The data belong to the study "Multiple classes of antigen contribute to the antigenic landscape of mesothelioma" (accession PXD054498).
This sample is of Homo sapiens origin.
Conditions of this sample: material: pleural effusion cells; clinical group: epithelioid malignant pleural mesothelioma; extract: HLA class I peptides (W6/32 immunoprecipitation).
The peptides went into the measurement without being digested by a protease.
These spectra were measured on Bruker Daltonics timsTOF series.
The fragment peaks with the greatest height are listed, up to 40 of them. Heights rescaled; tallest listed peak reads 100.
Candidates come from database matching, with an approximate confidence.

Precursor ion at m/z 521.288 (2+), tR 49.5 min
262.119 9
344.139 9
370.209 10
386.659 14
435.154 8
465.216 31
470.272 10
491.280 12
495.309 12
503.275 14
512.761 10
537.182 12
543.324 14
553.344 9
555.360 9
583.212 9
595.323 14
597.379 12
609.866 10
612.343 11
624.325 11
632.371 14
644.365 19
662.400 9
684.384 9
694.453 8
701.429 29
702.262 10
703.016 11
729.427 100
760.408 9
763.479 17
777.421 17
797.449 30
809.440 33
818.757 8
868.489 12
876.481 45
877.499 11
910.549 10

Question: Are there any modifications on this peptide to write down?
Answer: No, none to report.

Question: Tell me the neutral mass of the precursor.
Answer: Evaluating 2 × (m/z − 1.00728) gives 1040.561 Da.

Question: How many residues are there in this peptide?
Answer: The peptide has 9 residues.

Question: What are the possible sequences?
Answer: FPKAVSVFF
Match confidence: firm

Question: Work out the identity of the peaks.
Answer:
512.761 precursor-NH3²⁺
543.324 b5
612.343 b6-H2O
701.429 a7
729.427 b7
797.449 y7
876.481 b8
877.499 y8-NH3

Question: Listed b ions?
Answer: b5, b7 and b8.